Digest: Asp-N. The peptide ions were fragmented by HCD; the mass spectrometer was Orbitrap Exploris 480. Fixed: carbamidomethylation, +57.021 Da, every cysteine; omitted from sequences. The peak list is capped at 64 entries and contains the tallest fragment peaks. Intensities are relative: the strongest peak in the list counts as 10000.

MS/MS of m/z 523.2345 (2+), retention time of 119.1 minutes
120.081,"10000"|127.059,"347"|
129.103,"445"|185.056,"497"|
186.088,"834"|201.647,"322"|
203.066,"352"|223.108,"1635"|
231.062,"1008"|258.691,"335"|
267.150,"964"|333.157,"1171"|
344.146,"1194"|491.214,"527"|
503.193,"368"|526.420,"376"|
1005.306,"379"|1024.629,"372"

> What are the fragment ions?
223.108 y_2 +FG, 231.062 b_2 +DD, 344.146 b_3 +L, 491.214 b_4 +F, 203.066 a_2, 186.088 internal GQ, 333.157 internal FGQ, 120.081 imm F

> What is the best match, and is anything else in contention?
{"DDLFGQFFG": 0.99}

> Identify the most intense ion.
You are looking at imm F at m/z 120.081, which corresponds to the immonium ion of phenylalanine.

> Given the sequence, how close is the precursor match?
m/z calculated: 523.2349. Resulting error: -0.8 ppm.